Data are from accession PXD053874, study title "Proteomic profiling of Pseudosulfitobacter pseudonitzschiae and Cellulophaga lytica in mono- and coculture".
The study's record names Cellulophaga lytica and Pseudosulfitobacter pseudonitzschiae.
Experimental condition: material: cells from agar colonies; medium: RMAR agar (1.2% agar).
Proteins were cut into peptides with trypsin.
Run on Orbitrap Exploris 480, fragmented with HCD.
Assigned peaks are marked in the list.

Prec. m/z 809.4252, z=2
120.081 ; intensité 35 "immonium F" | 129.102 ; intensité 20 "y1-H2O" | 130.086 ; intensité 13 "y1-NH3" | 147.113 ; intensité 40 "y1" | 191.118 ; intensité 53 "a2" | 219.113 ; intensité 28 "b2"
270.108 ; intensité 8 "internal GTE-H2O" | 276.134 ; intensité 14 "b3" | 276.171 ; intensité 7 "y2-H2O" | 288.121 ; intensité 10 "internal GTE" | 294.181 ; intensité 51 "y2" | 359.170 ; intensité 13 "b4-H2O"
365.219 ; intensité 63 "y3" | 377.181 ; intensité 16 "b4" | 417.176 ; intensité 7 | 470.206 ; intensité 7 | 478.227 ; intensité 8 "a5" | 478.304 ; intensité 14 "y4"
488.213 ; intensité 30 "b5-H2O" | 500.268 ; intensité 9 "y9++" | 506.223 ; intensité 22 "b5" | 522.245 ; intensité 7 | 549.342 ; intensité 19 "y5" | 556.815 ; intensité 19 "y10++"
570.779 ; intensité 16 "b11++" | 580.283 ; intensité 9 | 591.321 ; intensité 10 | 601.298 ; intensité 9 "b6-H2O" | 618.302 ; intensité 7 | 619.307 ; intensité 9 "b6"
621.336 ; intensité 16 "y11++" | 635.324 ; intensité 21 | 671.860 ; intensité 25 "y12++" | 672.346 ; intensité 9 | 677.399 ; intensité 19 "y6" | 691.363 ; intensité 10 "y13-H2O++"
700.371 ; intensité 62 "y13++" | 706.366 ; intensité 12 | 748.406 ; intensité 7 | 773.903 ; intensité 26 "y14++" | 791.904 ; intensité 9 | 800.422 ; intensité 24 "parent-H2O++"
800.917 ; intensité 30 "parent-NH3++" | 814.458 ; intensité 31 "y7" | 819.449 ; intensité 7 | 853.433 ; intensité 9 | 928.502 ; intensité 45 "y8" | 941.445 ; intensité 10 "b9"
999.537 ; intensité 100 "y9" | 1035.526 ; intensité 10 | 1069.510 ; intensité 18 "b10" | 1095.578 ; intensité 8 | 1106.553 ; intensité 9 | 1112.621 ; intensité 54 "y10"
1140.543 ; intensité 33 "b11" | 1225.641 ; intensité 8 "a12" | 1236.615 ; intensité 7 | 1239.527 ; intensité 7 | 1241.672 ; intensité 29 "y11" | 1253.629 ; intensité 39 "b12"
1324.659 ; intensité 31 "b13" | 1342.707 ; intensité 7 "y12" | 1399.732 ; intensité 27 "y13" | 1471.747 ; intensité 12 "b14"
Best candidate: AFGTEIANHQAIAFK, secure, 99%
Mods: none; Molecular formula: C74H112N20O21; Precursor error: +2.9 ppm; Share of listed intensity explained: 88%; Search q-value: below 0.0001; Protein match: Cyclohex-1-ene-1-carbonyl-CoA dehydrogenase (Celly_2036, F0RDU7); Protein positions: 270-284; Precursor neutral mass: 1616.836 Da; Stretches of unproven order: none